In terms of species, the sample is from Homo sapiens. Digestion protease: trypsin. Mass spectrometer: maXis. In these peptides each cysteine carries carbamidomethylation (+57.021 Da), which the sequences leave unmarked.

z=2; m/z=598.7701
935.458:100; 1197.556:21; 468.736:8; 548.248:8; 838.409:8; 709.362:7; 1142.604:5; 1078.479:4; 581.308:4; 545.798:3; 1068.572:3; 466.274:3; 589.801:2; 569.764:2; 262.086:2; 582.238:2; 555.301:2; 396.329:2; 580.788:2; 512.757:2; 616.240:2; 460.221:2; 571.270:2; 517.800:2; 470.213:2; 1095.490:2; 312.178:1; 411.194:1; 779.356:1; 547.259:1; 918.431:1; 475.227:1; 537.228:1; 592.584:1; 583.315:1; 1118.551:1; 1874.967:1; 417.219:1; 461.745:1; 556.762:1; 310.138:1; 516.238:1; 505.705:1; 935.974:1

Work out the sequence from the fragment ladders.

Precursor (2+) at m/z 598.7701: neutral mass 1195.526 Da.

Reading the y ions from the C-terminus, with water plus a proton (19.018) as the start:
y(n) 466.274: +447.256 = an open gap
y(n) 581.308: +115.034 = D
y(n) 709.362: +128.054 = Q
y(n) 838.409: +129.047 = E
y(n) 935.458: +97.049 = P
y(n) 1095.490: +160.032 = C(+57.02)
Whole peptide (MH+) minus the last y ion: 101.04 = T

b series read N-terminus first; origin at a proton (1.007):
b2 262.086: +261.079 = perhaps C(+57.02) + T, or M(+15.99) + N (order unknown)
b(n) 616.240: +354.154 = an open gap

These singly charged ions give only part of the sequence: TCPEQD[gap 447.256].

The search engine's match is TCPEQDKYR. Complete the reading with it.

- KYR: calculated 447.259, observed 447.256
Its calculated mass is 1195.529 Da, and the precursor gives 1195.526.

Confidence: 99%
Annotation: 466.274 is y3; 581.308 is y4; 709.362 is y5; 838.409 is y6; 935.458 is y7; 1095.490 is y8; 548.248 is y8++; 262.086 is b2; 616.240 is b5; 411.194 is y6-NH3++; 918.431 is y7-NH3